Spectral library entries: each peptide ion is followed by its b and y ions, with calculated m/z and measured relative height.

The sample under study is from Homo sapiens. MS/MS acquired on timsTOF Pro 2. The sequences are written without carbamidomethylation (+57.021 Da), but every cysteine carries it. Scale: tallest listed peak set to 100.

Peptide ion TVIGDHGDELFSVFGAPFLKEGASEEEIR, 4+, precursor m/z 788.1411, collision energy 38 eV
574.283|100 y10^2
816.915|87 y15^2
752.886|66 y13^2
890.449|59 y16^2
288.203|56 y2
1019.464|49 y9
890.421|48 y8
704.359|44 y12^2
1147.559|43 y10
1037.490|41 b10
546.288|40 y4
924.406|37 b9
983.499|36 y18^2
762.363|35 y6
1271.590|35 b12
1184.558|30 b11
636.299|25 b12^2
1260.643|19 y11

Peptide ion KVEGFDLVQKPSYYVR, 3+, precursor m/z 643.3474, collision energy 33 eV
850.936|100 y14^2
784.399|89 y6
786.414|76 y13^2
676.330|69 b6
789.414|68 b7
621.348|67 b11^2
437.251|64 y3
626.856|61 y10^2
456.751|60 y7^2
392.703|59 y6^2
900.470|58 y15^2
684.370|57 y11^2
1016.541|47 b9
1139.621|46 y9
561.303|42 b5
600.314|41 y4
357.213|40 b3
827.927|39 b14^2
1040.552|39 y8
912.494|36 y7
888.483|33 b8
687.346|31 y5

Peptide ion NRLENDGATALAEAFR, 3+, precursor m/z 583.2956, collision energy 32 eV
593.304|100 y5
799.369|100 b7
353.698|92 y6^2
513.278|90 b4
271.151|80 b2
371.678|80 b6^2
400.188|78 b7^2
393.224|72 y3
706.388|71 y6
522.267|70 y4
777.425|70 y7
878.473|59 y8
384.235|56 b3
971.454|46 b9
1042.491|35 b10
627.321|32 b5
1006.532|32 y10
949.510|26 y9
870.406|24 b8
314.164|23 b5^2
742.348|20 b6

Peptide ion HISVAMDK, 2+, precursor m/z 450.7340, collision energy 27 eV
508.288|100 b5
262.140|69 y2
754.355|68 b7
763.402|61 y7
650.318|59 y6
639.328|57 b6
464.217|41 y4
437.251|39 b4
338.182|34 b3
251.150|26 b2